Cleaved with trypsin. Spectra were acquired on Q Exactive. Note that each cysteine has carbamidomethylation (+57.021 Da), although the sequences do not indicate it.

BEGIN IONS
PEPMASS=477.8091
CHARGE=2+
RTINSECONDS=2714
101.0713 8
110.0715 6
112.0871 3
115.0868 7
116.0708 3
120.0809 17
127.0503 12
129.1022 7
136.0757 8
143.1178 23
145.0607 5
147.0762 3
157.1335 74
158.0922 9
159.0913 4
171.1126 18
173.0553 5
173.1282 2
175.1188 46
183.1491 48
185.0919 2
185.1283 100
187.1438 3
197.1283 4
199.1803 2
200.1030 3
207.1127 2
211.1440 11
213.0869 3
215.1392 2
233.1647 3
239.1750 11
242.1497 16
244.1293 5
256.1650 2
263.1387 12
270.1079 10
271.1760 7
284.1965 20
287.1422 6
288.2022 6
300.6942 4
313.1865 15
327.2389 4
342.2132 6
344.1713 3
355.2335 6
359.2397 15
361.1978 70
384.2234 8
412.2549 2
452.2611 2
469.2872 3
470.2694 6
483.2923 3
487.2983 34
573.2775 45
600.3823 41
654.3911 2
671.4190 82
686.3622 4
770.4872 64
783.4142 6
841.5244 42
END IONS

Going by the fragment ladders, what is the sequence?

With a charge of 2+, the precursor at m/z 477.8091 amounts to 953.604 Da as a neutral molecule.

y ladder from the C-terminus, baseline water + proton = 19.018:
y1 175.1188: +156.1010 = R
y2 288.2022: +113.0834 = L/I
y3 359.2397: +71.0375 = A
y4 487.2983: +128.0586 = Q
y5 600.3823: +113.0840 = L/I
y6 671.4190: +71.0367 = A
y7 770.4872: +99.0682 = V
y8 841.5244: +71.0372 = A
What remains between the final y ion and the whole peptide (MH+)? 113.09 = L/I

Take a proton (1.007) as the start and read the b series from the N-terminus:
b2 185.1283: +184.1210 = a gap that could be A + L/I
b3 284.1965: +99.0682 = V
b4 355.2335: +71.0370 = A

Result: IAVAIQALR, 953.602 Da (calculated). Telling L from I takes more than these masses.

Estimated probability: 99%
Peak identities:
| m/z | ion |
|---|---|
| 175.1188 | y1 |
| 288.2022 | y2 |
| 359.2397 | y3 |
| 487.2983 | y4 |
| 600.3823 | y5 |
| 300.6942 | y5 2+ |
| 671.4190 | y6 |
| 770.4872 | y7 |
| 841.5244 | y8 |
| 185.1283 | b2 |
| 284.1965 | b3 |
| 355.2335 | b4 |
| 158.0922 | y1-NH3 |
| 271.1760 | y2-NH3 |
| 342.2132 | y3-NH3 |
| 469.2872 | y4-H2O |
| 470.2694 | y4-NH3 |
| 654.3911 | y6-NH3 |
| 157.1335 | a2 |
| 327.2389 | a4 |
| 143.1178 | internal-AV-CO |
| 171.1126 | internal-AV |
| 200.1030 | internal-QA |
| 242.1497 | internal-IQ |
| 313.1865 | internal-AIQ |
| 384.2234 | internal-AIQA |
| 412.2549 | internal-VAIQ |
| 101.0713 | immonium Q |
| 112.0871 | immonium R-NH3 |